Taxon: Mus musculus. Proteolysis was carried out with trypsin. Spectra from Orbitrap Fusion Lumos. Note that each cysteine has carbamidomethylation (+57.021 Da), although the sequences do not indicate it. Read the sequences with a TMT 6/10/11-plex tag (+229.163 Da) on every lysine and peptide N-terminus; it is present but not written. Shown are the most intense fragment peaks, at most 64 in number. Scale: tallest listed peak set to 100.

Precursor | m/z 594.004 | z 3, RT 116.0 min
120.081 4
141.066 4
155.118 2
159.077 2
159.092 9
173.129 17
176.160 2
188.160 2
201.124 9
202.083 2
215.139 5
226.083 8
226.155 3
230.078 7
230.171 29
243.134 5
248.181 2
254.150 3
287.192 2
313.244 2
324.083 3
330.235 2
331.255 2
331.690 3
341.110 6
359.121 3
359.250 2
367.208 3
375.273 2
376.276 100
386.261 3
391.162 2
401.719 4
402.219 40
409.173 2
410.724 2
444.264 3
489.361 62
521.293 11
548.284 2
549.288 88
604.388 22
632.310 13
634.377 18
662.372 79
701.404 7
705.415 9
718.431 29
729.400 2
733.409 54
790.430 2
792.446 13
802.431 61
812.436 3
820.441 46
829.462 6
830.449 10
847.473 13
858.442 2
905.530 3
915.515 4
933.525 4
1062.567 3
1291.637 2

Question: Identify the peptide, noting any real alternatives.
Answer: GDFLASLENDIK
Match confidence: 0.99

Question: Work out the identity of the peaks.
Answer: {"120.081": "imm. F", "141.066": "int. AS-H2O", "159.077": "int. AS", "173.129": "int. SL-CO", "201.124": "int. SL", "202.083": "int. ND-CO", "215.139": "int. LE-CO", "230.078": "int. ND", "230.171": "whole tag", "243.134": "int. LE", "287.192": "b1", "341.110": "int. END-H2O", "359.121": "int. END", "359.250": "y1-NH3", "376.276": "y1", "402.219": "b2", "489.361": "y2", "521.293": "a3", "549.288": "b3", "604.388": "y3", "634.377": "a4", "662.372": "b4", "701.404": "y4-NH3", "705.415": "a5", "718.431": "y4", "733.409": "b5", "792.446": "a6", "802.431": "b6-H2O", "820.441": "b6", "829.462": "y5-H2O", "830.449": "y5-NH3", "847.473": "y5", "905.530": "a7", "915.515": "b7-H2O", "933.525": "b7", "1062.567": "b8", "1291.637": "b10"}